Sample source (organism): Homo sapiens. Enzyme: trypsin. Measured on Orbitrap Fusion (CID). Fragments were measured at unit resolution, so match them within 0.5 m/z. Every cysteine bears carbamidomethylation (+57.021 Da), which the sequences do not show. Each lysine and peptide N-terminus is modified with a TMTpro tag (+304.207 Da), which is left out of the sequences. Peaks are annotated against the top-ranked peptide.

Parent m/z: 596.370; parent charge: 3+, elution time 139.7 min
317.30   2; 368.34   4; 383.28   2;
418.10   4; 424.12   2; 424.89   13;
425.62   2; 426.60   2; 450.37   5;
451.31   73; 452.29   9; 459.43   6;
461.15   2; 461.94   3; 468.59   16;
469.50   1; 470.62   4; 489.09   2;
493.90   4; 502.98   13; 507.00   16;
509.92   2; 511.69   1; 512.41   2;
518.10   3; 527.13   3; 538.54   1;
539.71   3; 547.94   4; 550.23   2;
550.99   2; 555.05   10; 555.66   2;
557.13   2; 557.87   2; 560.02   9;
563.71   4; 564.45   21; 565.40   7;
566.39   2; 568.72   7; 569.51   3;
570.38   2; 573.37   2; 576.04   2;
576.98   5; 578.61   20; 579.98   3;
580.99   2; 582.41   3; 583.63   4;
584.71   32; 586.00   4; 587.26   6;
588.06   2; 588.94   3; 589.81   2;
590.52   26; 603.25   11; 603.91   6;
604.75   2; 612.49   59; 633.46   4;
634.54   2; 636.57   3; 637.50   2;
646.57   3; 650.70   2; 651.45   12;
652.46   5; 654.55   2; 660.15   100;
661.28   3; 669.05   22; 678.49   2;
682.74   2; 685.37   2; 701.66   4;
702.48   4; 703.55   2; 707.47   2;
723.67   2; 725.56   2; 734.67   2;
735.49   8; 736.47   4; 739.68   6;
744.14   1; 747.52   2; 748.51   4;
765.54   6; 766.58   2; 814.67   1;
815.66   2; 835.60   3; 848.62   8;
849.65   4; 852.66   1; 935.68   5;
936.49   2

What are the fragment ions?
b5++ 424.89, y1 451.31, y1 isotope 452.29, b6++ 468.59, b7-H2O++ 502.98, b8-H2O++ 560.02, y2 564.45, y2 isotope 565.40, parent-H2O+++ 590.52, b9++ 612.49, y3-H2O 633.46, y3-H2O isotope 634.54, y3 651.45, y3 isotope 652.46, b10-H2O++ 660.15, b10++ 669.05, b4 735.49, b4 isotope 736.47, y4-NH3 748.51, y4 765.54, y4 isotope 766.58, b5 848.62, b5 isotope 849.65, b6 935.68, b6 isotope 936.49

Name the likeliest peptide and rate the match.
LAFVLSSNSLK
Estimated probability: 0.99
Other candidates: none close